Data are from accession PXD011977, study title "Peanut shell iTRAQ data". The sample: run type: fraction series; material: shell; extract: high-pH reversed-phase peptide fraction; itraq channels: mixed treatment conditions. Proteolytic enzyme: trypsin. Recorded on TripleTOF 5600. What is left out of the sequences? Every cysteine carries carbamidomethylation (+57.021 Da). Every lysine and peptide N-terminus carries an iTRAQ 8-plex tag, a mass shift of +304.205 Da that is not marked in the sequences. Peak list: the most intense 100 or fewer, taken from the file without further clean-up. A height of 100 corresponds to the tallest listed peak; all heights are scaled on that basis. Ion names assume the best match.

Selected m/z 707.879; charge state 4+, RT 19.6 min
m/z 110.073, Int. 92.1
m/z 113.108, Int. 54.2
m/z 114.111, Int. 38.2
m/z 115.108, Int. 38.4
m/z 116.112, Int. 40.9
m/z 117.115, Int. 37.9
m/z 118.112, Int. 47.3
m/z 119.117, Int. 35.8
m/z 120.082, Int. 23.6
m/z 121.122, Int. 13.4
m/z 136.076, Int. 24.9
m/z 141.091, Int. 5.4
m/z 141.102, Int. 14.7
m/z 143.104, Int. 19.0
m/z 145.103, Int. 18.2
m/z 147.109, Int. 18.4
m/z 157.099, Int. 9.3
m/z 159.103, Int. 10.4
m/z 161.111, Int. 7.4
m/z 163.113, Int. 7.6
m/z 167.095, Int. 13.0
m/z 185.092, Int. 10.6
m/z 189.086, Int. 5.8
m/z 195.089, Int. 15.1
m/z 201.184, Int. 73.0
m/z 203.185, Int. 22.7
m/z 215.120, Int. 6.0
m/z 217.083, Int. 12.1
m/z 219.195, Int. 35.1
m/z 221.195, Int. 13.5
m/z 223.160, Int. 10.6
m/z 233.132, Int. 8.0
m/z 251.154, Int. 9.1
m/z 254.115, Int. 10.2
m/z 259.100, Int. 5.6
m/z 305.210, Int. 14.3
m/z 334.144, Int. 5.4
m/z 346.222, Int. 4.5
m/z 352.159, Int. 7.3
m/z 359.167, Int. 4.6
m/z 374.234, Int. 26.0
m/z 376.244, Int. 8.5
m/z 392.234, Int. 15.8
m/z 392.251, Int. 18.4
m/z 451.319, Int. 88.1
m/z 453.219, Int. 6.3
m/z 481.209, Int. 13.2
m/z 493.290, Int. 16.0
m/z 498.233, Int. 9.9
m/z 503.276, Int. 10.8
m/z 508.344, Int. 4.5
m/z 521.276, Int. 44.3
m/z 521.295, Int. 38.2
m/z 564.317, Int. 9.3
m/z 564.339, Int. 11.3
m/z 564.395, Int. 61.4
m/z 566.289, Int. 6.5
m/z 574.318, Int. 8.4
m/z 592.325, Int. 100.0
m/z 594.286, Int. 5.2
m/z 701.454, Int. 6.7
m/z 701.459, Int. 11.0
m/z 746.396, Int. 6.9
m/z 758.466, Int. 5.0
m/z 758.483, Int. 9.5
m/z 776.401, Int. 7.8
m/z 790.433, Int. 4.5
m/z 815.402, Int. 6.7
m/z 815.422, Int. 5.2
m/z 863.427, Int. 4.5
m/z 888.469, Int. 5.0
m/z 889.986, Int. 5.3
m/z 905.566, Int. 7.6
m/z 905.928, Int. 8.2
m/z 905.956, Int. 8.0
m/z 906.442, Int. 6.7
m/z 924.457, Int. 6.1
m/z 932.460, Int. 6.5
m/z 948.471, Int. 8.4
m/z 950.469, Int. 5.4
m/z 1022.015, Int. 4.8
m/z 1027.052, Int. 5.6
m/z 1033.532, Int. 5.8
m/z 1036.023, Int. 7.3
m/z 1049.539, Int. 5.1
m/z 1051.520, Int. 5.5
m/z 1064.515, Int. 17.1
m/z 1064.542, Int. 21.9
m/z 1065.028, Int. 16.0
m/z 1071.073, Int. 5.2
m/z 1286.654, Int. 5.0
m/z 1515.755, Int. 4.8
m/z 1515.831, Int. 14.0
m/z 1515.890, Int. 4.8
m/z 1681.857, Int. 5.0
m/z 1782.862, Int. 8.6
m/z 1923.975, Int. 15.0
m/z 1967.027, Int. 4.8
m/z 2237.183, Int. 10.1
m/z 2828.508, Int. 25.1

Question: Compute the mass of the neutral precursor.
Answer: First m/z − 1.00728, then × 4: 2827.487 Da.

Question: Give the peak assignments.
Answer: y1 at 451.319, y2 at 564.395, y3 at 701.459, y4 at 758.483, y5 at 905.566, y10 at 1515.831, y15(2+) at 1027.052, y17 at 2237.183, y17(3+) at 746.396, b1 at 392.251, b2 at 521.295, b3 at 592.325, b5 at 776.401, b6 at 863.427, b7 at 950.469, b8 at 1051.520, b13 at 1681.857, b14(2+) at 905.956, b15 at 1923.975, b16(2+) at 1036.023, b17(2+) at 1064.542, b2-H2O at 503.276, b3-H2O at 574.318, b7-H2O at 932.460, a2 at 493.290, a3 at 564.339, parent at 2828.508, internal PS-CO at 157.099, internal PS at 185.092, internal ST at 189.086, internal GH at 195.089, internal PRDE at 498.233, H immonium at 110.073, Y immonium at 136.076, tag reporter at 113.108, tag reporter at 114.111, tag reporter at 115.108, tag reporter at 116.112, tag reporter at 117.115, tag reporter at 118.112, tag reporter at 119.117, tag reporter at 121.122

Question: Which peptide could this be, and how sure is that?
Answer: SEAPSSSTYVPRDEIFGHLK (almost certain)

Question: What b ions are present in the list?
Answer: b1, b2, b3, b5, b6, b7, b8, b13, b14, b15, b16 and b17.

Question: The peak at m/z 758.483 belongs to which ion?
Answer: m/z 758.483: y4, the last 4 residues (GHLK), charge 1+.